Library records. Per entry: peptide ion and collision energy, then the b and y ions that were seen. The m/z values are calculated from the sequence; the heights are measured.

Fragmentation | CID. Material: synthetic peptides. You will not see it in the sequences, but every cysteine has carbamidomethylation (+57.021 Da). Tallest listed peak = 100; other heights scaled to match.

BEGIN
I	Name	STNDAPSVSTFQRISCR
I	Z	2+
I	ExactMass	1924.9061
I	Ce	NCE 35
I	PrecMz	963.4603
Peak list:
303.13  1% b3
335.15  1% y2
418.16  1% b4
422.18  1% y3
489.19  1% b5
534.27  1% y8^2
535.27  1% y4
577.79  1% y9^2
627.32  1% y10^2
670.84  1% y11^2
691.37  1% y5
696.33  1% b13^2
719.37  6% y12^2
752.87  1% b14^2
754.89  100% y13^2
772.35  1% b8
796.39  1% b15^2
812.40  1% y14^2
819.43  1% y6
859.38  1% b9
869.42  1% y15^2
876.40  1% b16^2
1067.54  1% y8
1107.50  1% b11
1154.57  1% y9
1235.55  1% b12
1253.64  1% y10
1340.67  1% y11
1391.66  1% b13
1437.73  1% y12
1504.74  1% b14
1591.77  1% b15
1751.80  1% b16
END

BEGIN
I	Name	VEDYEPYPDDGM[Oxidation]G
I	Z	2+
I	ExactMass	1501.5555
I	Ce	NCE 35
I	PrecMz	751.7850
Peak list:
223.07  1% y2
229.12  1% b2
280.10  1% y3
344.15  3% b3
395.12  1% y4
507.21  6% b4
510.15  2% y5
607.20  100% y6
636.25  55% b5
733.30  12% b6
770.27  5% y7
867.32  87% y8
896.37  99% b7
993.42  3% b8
996.36  11% y9
1108.45  2% b9
1159.42  1% y10
1223.47  2% b10
1274.45  1% y11
1280.50  1% b11
END

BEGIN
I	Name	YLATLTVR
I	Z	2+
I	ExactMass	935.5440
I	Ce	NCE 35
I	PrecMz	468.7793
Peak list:
175.12  1% y1
274.19  2% y2
277.15  36% b2
295.19  1% y5^2
330.71  1% y6^2
348.19  9% b3
375.24  10% y3
387.25  1% y7^2
449.24  4% b4
488.32  8% y4
562.32  4% b5
589.37  18% y5
660.40  100% y6
663.37  1% b6
762.44  1% b7
773.49  3% y7
END

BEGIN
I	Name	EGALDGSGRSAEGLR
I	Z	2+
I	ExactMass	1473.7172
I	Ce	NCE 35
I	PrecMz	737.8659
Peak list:
258.11  2% b3
288.20  2% y2
345.22  10% y3
371.19  1% b4
422.20  1% b9^2
423.23  3% y8^2
466.75  1% y9^2
474.27  3% y4
486.22  5% b5
495.26  100% y10^2
501.24  1% b11^2
543.24  1% b6
545.30  2% y5
552.77  3% y11^2
594.27  4% b13^2
609.32  3% y12^2
630.27  7% b7
632.34  8% y6
673.34  61% y14^2
687.29  5% b8
843.40  3% b9
845.46  2% y8
930.43  3% b10
932.49  1% y9
989.51  3% y10
1001.46  3% b11
1104.54  2% y11
1130.51  14% b12
1187.53  2% b13
1217.62  1% y12
1288.66  1% y13
1300.61  4% b14
1345.68  2% y14
END

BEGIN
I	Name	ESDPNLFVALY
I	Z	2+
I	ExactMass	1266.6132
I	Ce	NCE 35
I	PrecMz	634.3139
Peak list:
182.08  6% y1
217.08  1% b2
295.17  17% y2
332.11  2% b3
366.20  30% y3
429.16  1% b4
465.27  29% y4
612.34  100% y5
656.29  70% b6
725.42  3% y6
803.36  36% b7
839.47  1% y7
902.43  62% b8
936.52  3% y8
973.46  44% b9
1051.55  1% y9
1086.55  44% b10
1138.58  1% y10
END

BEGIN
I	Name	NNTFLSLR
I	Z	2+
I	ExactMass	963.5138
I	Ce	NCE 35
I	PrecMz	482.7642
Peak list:
175.12  5% y1
229.09  55% b2
288.20  10% y2
318.20  1% y5^2
330.14  26% b3
368.72  2% y6^2
375.24  48% y3
425.74  10% y7^2
477.21  1% b4
488.32  43% y4
590.29  17% b5
635.39  89% y5
677.33  2% b6
736.44  100% y6
790.41  2% b7
850.48  2% y7
END